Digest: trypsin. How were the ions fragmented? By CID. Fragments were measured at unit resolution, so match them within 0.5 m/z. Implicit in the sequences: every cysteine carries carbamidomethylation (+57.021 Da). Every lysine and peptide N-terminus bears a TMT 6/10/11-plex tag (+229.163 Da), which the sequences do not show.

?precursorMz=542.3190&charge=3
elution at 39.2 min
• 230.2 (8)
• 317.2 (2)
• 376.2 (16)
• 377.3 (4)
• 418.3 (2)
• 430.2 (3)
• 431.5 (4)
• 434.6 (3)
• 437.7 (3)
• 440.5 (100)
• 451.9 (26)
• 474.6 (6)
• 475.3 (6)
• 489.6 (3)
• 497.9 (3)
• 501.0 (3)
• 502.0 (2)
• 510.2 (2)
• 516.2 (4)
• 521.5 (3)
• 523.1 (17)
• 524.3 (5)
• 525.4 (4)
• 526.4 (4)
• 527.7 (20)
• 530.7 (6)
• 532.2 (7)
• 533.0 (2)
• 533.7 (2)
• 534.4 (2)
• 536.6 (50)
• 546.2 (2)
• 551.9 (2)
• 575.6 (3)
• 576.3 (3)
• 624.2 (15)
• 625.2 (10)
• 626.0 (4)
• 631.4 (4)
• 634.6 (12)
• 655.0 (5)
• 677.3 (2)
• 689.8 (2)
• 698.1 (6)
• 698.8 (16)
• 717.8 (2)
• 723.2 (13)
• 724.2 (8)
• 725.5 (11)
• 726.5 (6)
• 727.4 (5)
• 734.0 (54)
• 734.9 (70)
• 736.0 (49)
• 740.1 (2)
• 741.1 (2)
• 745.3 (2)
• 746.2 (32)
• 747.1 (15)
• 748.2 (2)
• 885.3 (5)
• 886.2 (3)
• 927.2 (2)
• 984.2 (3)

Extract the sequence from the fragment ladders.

The neutral mass is 1623.935 Da for the 3+ precursor at m/z 542.3190.

We read the y series from the C-terminus, starting from water plus a proton (19.018):
y1 376.2: +357.2 = K(+229.16)
y2 523.1: +146.9 = F
y3 624.2: +101.1 = T
y4 723.2: +99.0 = V
Interval from the last y ion to the full peptide (MH+): 901.7 = an unread stretch

b ladder from the N-terminus, baseline proton = 1.007:
b1 317.2: +316.2 = S with the terminal +229.16
b2 430.2: +113.0 = L/I
b 746.2: +316.0 = a gap that fits C(+57.02) + R (order open)

Across the two ladders, b 746.2 to the complement of y 723.2: 156.5 = R

Putting the steps together: SL<gap 316.0>RVTFK. This is not a full sequence. Read L as L or I.

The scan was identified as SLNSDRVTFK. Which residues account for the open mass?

316.0: NSD, 316.102 by calculation
The whole peptide comes to 1623.935 Da, against 1623.935 measured.

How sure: high
Ions assigned: [(376.2, "y1"), (523.1, "y2"), (624.2, "y3"), (723.2, "y4"), (440.5, "y5²⁺"), (317.2, "b1"), (430.2, "b2"), (746.2, "b5"), (451.9, "b6²⁺"), (516.2, "a3"), (377.3, "y1 M+1"), (524.3, "y2 M+1"), (747.1, "b5 M+1")]